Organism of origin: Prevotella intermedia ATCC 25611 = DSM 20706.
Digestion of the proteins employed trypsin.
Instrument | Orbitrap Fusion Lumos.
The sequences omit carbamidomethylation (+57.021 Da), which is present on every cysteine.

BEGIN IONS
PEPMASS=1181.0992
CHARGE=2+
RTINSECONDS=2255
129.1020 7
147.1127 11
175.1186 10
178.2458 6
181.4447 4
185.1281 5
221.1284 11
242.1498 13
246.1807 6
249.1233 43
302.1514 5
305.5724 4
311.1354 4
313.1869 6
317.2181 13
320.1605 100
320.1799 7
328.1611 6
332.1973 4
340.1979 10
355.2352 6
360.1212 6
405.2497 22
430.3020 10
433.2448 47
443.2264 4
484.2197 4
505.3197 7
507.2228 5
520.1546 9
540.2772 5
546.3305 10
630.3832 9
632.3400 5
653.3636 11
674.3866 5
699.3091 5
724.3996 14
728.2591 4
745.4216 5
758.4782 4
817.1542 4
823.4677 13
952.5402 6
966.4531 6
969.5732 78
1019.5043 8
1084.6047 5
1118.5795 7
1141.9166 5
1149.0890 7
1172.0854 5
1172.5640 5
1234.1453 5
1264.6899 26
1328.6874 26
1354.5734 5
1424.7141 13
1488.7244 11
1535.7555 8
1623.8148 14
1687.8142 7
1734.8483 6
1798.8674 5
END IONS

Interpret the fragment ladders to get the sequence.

The neutral mass of the precursor (m/z 1181.0992, 2+) is 2360.184 Da.

y series from the C-terminal end, starting value H2O + H+ (19.018):
y1 147.1127: +128.0949 = K
y2 246.1807: +99.0680 = V
y3 317.2181: +71.0374 = A
y4 430.3020: +113.0839 = L/I
y6 630.3832: +200.0812 = perhaps A + E (order unknown)
y7 758.4782: +128.0950 = K
y9 969.5732: +211.0950 = perhaps N + P (order unknown)
y10 1084.6047: +115.0315 = D
y12 1328.6874: +244.0827 = perhaps D + E, or M(+15.99) + P (order unknown)
y13 1488.7244: +160.0370 = C(+57.02)
y15 1687.8142: +199.0898 = perhaps A + Q (order unknown)
From the last y ion up to MH+: 673.38 = a gap of unknown composition

b series from the N-terminal end, starting value H+ (1.007):
b2 249.1233: +248.1160 = perhaps F + T (order unknown)
b3 320.1605: +71.0372 = A
b4 433.2448: +113.0843 = L/I
b5 546.3305: +113.0857 = L/I
b6 674.3866: +128.0561 = Q
b7 745.4216: +71.0350 = A

Given the precursor mass, the b ion at 745.4216 and the y ion at 1488.7244 break bonds that are 128.05 apart: Q

That gives <gap 248.1160>ALLQAQC<gap 244.0827>D<gap 211.0950>K<gap 200.0812>LAVK; these steps do not settle the rest. Each L may be isoleucine.

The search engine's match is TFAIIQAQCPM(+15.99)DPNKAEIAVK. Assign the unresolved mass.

- TF: calculated 248.116, observed 248.1160
- PM(+15.99): calculated 244.088, observed 244.0827
- PN: calculated 211.096, observed 211.0950
- AE: calculated 200.080, observed 200.0812
Calculated mass 2360.187 Da; observed 2360.184 Da.

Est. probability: 99%
Peaks accounted for: b3 (320.1605) | y9 (969.5732) | b4 (433.2448) | b2 (249.1233) | y12 (1328.6874) | y12-CH4SO (1264.6899) | a4 (405.2497) | y15-CH4SO (1623.8148) | y3 (317.2181) | int. IQ (242.1498) | y13-CH4SO (1424.7141) | a2 (221.1284) | y13 (1488.7244) | int. PNKAEI (653.3636) | y1 (147.1127) | int. PNK (340.1979) | y4 (430.3020) | b5 (546.3305) | int. CPM(+15.99)D (520.1546) | y6 (630.3832) | y15 (1687.8142) | y1-H2O (129.1020) | int. IIQ (355.2352) | y9-NH3 (952.5402) | int. QAQ (328.1611) | b17++ (966.4531) | int. PM(+15.99)D (360.1212) | y2 (246.1807) | int. IQA (313.1869) | int. PNKAE (540.2772) | b7 (745.4216) | b6 (674.3866) | int. AI (185.1281) | y10 (1084.6047) | parent-H2O++ (1172.0854) | int. PM(+15.99)DPNK (699.3091) | b3-H2O (302.1514) | int. NKAE (443.2264) | int. FAI (332.1973) | y7 (758.4782)